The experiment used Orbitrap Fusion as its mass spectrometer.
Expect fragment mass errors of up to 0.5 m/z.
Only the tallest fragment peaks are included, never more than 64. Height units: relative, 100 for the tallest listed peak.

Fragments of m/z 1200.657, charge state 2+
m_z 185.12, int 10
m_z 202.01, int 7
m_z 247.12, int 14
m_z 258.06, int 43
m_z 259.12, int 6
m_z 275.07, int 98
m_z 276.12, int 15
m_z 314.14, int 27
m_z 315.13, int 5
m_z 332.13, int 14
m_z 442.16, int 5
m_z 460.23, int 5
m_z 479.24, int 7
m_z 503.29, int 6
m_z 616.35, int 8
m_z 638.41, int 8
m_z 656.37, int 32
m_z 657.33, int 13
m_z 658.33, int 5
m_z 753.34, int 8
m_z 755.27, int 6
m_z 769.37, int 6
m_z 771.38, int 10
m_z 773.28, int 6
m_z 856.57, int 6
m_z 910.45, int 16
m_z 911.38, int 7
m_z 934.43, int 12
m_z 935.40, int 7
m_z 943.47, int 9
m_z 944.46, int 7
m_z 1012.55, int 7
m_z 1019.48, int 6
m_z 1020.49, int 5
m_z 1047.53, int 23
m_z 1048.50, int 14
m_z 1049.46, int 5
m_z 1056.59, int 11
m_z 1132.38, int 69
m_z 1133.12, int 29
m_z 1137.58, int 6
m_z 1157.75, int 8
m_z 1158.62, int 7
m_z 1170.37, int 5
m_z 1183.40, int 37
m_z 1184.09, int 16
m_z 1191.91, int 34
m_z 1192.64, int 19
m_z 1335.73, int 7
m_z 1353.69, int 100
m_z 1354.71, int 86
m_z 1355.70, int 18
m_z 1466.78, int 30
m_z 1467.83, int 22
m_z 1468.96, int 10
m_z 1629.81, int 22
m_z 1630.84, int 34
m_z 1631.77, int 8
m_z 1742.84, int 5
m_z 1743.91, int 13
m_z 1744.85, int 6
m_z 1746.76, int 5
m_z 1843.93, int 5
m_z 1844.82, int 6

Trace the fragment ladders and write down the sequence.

Neutral mass 2399.299 Da (precursor m/z 1200.657, 2+).

y series, C-terminal end first, starting from the mass of water plus a proton (19.018):
y ion 185.12: +166.10 = residues not identified by this step
y ion 460.23: +275.11 = a gap (could be C(+57.02) + D, or F + K/Q, or K/Q + M(+15.99), in either order)
y ion 656.37: +196.14 = a gap (could be P + V, in either order)
y ion 769.37: +113.00 = L/I
y ion 856.57: +87.20 = S
y ion 943.47: +86.90 = S
y ion 1056.59: +113.12 = L/I
y ion 1157.75: +101.16 = T
y ion 1353.69: +195.94 = a gap (could be P + V, in either order)
y ion 1466.78: +113.09 = L/I
y ion 1629.81: +163.03 = Y
y ion 1742.84: +113.03 = L/I
y ion 1843.93: +101.09 = T
Difference between MH+ and the last y ion: 556.38 = residues not identified by this step

The b ions, taken from the N-terminus, build up from a proton (1.007):
b2 275.07: +274.06 = a gap (could be C(+57.02) + N, or H + H, in either order)
b3 332.13: +57.06 = G
b ion 771.38: +439.25 = residues not identified by this step
b ion 934.43: +163.05 = Y
b ion 1047.53: +113.10 = L/I
b ion 1744.85: +697.32 = residues not identified by this step

Given the precursor mass, the b ion at 332.13 and the y ion at 1843.93 break bonds that are 225.25 apart: a gap (could be K/Q + P, in either order)

The steps fix <274.06>G<225.25>TLYL<195.94>TLSSL<196.14><275.11><166.10>, where a mass stands for residues that they leave open. Any L could be I.

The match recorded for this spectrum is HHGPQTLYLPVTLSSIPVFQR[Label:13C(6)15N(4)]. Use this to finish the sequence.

HH accounts for the 274.06 gap (calc. 274.118).
PQ accounts for the 225.25 gap (calc. 225.111).
PV accounts for the 195.94 gap (calc. 196.121).
PV accounts for the 196.14 gap (calc. 196.121).
FQ accounts for the 275.11 gap (calc. 275.127).
R[Label:13C(6)15N(4)] accounts for the 166.10 gap (calc. 166.109).
Calculated mass 2399.299 Da; observed 2399.299 Da.

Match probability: 0.99
Interpreted peaks:
185.12 y1
247.12 a2
275.07 b2
314.14 b3-H2O
332.13 b3
442.16 y3-H2O
460.23 y3
638.41 y5-H2O
656.37 y5
657.33 y5 isotope
753.34 b7-H2O
769.37 y6
771.38 b7
856.57 y7
934.43 b8
935.40 b8 isotope
943.47 y8
1019.48 a9
1047.53 b9
1048.50 b9 isotope
1056.59 y9
1132.38 y20(2+)
1157.75 y10
1158.62 y10 isotope
1191.91 p-H2O(2+)
1192.64 p-NH3(2+)
1335.73 y12-H2O
1353.69 y12
1354.71 y12 isotope
1466.78 y13
1467.83 y13 isotope
1629.81 y14
1742.84 y15
1744.85 b16
1843.93 y16
1844.82 y16 isotope